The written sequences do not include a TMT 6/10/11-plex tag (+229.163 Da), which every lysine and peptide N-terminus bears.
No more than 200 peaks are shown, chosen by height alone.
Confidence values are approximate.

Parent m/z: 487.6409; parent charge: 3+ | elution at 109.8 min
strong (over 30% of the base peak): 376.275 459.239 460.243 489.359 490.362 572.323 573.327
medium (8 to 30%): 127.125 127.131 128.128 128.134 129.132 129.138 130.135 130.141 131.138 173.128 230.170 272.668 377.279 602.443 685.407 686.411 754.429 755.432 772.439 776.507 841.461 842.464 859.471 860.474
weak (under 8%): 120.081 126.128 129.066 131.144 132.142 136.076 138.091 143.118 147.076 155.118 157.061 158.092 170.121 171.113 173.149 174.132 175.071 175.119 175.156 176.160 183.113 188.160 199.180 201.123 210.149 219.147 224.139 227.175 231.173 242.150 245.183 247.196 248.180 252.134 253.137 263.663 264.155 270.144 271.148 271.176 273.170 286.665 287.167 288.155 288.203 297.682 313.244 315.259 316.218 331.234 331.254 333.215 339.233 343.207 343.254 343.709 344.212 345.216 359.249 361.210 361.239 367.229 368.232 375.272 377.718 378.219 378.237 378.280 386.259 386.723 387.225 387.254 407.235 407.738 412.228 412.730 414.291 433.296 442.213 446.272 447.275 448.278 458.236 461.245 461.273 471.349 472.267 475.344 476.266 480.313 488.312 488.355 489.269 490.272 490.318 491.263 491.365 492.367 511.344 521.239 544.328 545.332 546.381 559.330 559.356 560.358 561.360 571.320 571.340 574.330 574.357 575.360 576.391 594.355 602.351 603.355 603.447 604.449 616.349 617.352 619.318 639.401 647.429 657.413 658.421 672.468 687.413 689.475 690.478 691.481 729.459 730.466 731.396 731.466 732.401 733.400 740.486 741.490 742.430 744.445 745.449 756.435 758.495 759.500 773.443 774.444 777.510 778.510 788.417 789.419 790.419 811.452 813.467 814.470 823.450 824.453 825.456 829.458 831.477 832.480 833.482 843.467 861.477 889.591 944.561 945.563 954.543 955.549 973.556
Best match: NDILSSILK
Confidence: near certain
Formula: C60[13C]8H119N13[15N]2O19 | Backbone bonds with an ion: 8 of 8
Peak annotations:
tag reporter	126.128
tag reporter	127.125
tag reporter	127.131
tag reporter	128.128
tag reporter	128.134
tag reporter	129.132
tag reporter	129.138
tag reporter	130.135
tag reporter	130.141
tag reporter	131.138
tag reporter	131.144
tag reporter 13C	132.142
int. SS-CO	147.076
int. SS-H2O	157.061
int. LS-CO	173.128
int. LS-CO 13C	174.132
int. SS	175.071
int. LS-H2O	183.113
int. IL-CO	199.180
int. LS	201.123
int. IL	227.175
whole tag	230.170
whole tag 13C	231.173
y2++	245.183
int. LSS-H2O	270.144
int. LSS-H2O 13C	271.148
int. LSS	288.155
a1+	316.218
b1+	344.212
b1+ 13C	345.216
y1-NH3+	359.249
y1+	376.275
y1+ 13C	377.279
b2-NH3+	442.213
b2+	459.239
b2+ 13C	460.243
b2+ 13C2	461.245
y2-H2O+	471.349
y2+	489.359
y2+ 13C	490.362
y2+ 13C2	491.365
y2+ 13C3	492.367
a3+	544.328
a3+ 13C	545.332
y8++	559.356
b3+	572.323
b3+ 13C	573.327
b3+ 13C2	574.330
y3+	602.443
y3+ 13C	603.447
y3+ 13C2	604.449
a4+	657.413
a4+ 13C	658.421
b4+	685.407
b4+ 13C	686.411
b4+ 13C2	687.413
y4+	689.475
y4+ 13C	690.478
y4+ 13C2	691.481
a5+	744.445
a5+ 13C	745.449
b5-H2O+	754.429
b5-H2O+ 13C	755.432
b5-H2O+ 13C2	756.435
y5-H2O+	758.495
y5-H2O+ 13C	759.500
b5+	772.439
b5+ 13C	773.443
b5+ 13C2	774.444
y5+	776.507
y5+ 13C	777.510
y5+ 13C2	778.510
a6+	831.477
a6+ 13C	832.480
a6+ 13C2	833.482
b6-H2O+	841.461
b6-H2O+ 13C	842.464
b6-H2O+ 13C2	843.467
b6+	859.471
b6+ 13C	860.474
b6+ 13C2	861.477
y6+	889.591
b7-H2O+	954.543

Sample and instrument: Sampled organism(s): Drosophila melanogaster. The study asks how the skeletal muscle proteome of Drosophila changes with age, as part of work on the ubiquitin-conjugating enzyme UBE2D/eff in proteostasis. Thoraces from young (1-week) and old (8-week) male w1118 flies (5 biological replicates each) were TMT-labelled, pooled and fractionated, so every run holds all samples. Sample details: run type: fraction series; strain: w1118; material: thorax (skeletal muscle), male; mixed conditions: age 1 week and 8 weeks; fraction: 8. Proteins were subjected to digestion with trypsin. Mass spectrometer: Orbitrap Fusion. Fragmentation method: HCD.